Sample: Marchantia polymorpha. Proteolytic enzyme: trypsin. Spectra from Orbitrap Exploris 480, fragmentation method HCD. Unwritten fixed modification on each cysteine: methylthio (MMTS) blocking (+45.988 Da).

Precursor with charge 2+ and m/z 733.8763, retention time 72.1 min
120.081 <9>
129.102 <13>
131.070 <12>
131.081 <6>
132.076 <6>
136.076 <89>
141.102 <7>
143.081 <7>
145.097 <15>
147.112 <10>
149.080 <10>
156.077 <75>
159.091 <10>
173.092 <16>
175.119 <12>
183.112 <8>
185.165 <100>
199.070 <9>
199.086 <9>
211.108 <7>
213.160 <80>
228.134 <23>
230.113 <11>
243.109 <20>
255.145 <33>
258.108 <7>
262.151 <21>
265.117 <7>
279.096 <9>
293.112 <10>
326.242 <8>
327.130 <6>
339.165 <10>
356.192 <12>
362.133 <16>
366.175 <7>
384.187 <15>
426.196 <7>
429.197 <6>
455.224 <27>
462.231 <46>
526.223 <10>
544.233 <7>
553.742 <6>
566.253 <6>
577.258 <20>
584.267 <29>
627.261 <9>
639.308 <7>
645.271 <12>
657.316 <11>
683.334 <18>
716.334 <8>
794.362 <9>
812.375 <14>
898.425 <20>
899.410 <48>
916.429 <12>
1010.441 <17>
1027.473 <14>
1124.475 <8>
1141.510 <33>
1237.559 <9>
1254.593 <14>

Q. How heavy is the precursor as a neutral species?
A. Multiplying (m/z − 1.00728) by 2 gives a neutral mass of 1465.738 Da.

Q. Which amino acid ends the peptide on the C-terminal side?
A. Residue: histidine (H).

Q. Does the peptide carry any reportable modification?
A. No, nothing to report.

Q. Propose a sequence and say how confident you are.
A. {"LVLNQSEVEAEVH": "99%"}

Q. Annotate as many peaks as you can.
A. 156.077 y1 | 185.165 a2 | 213.160 b2 | 228.134 internal LN | 243.109 internal NQ | 255.145 y2 | 326.242 b3 | 356.192 internal LNQ | 366.175 y3-H2O | 384.187 y3 | 429.197 internal EVEA | 455.224 y4 | 566.253 y5-H2O | 584.267 y5 | 683.334 y6 | 794.362 y7-H2O | 812.375 y7 | 899.410 y8 | 1010.441 y9-NH3 | 1027.473 y9 | 1124.475 y10-NH3 | 1141.510 y10 | 1237.559 y11-NH3 | 1254.593 y11

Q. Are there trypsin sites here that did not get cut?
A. None were missed.

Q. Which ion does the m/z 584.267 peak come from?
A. Ion: y5. m/z: 584.267. Corresponds to the last 5 residues (EAEVH), charge 1+.